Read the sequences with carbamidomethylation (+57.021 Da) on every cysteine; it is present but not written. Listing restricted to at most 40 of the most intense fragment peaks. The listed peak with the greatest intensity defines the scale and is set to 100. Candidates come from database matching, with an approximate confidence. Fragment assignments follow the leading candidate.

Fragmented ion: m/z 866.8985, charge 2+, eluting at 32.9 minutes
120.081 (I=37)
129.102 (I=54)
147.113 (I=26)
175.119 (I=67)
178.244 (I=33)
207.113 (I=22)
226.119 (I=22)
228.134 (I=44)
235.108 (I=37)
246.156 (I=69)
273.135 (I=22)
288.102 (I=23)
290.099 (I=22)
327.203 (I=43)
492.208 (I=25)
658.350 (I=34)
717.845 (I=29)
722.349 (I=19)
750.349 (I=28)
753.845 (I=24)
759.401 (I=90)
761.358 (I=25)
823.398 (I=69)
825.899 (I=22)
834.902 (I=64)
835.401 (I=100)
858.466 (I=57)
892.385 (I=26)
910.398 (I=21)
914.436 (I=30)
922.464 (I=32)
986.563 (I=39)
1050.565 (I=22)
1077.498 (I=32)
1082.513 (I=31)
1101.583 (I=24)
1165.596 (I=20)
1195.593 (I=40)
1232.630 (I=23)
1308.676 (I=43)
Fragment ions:
precursor-CH4SO++ 13C	835.40
y7-CH4SO+	759.40
y7+	823.40
y1+	175.12
precursor-CH4SO++	834.90
y8-CH4SO+	858.47
y9-CH4SO+	986.56
b2+	235.11
F immonium	120.08
y6-CH4SO+	658.35
y8+	922.46
b8-H2O+	892.39
y11-CH4SO+	1232.63
SSD internal	290.10
y9+	1050.57
a2+	207.11
b8+	910.40
y10+	1165.60
y6+	722.35
Peptide: FSSDMDKVTAM[Oxidation]TLDR
Match probability: 0.99
Competing matches: none close
Mods: oxidation on M11; Molecular formula: C71H117N19O27S2; Theoretical neutral mass: 1731.7808 Da; Matched intensity: 54%; Backbone bonds with an ion: 7 of 14; Organism: Prevotella intermedia; Order taken from the database: F1-S2, S3-M5, A10-D14

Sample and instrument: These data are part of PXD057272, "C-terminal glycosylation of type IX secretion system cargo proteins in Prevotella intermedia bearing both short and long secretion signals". In terms of species, the sample is from Prevotella intermedia ATCC 25611 = DSM 20706. Sample conditions: strain: ATCC 25611; medium: brain-heart infusion and tryptic soy broth with hemin, vitamin K and cysteine; time: 24 h growth. The sample was digested using trypsin. MS used: Orbitrap Fusion Lumos.